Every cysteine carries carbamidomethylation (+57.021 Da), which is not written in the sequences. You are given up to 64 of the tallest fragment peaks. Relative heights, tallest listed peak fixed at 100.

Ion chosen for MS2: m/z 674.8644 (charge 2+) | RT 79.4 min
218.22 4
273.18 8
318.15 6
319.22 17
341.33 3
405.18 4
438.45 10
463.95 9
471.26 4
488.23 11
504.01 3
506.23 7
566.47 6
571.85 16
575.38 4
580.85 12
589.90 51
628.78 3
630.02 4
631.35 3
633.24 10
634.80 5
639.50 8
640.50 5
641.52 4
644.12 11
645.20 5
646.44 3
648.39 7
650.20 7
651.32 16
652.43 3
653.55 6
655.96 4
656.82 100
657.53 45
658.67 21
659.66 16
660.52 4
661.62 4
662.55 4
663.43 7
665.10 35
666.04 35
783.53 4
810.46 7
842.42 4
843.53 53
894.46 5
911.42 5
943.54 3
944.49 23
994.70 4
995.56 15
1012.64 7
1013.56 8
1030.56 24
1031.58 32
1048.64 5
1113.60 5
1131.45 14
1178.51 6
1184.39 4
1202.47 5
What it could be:
* GIFSTYNQLTAK[+6.0201] (98%)
Calculated monoisotopic mass: 1347.7130 Da
Error: +0.9 ppm
Explained intensity: 35%
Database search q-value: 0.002
Residues the ladder does not order: G1-I2, Y6-N7, L9-K12
Ions assigned: y_7 (843.53); y_10 2+ (589.90); y_9 (1031.58); y_8 (944.49); b_6-H2O (651.32); y_10-H2O 2+ (580.85); b_5-H2O (488.23); y_4 (438.45); y_8-H2O 2+ (463.95); y_9-H2O (1013.56); b_5 (506.23); y_6-NH3 (663.43); b_3 (318.15); y_5 (566.47); b_8 (911.42); b_8-NH3 (894.46); b_4 (405.18); y_6-H2O (662.55); b_7 (783.53); b_6-H2O isotope (652.43)

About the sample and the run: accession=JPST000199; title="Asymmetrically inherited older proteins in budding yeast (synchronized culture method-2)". Sample from Saccharomyces cerevisiae. The sample: run type: fraction series; material: daughter cells; time: one synchronized cell cycle from virgin G1 cells; fraction: 23. Proteins were cut into peptides with trypsin. The spectra were recorded on LTQ Orbitrap. Fragment m/z values are accurate only to about 0.5.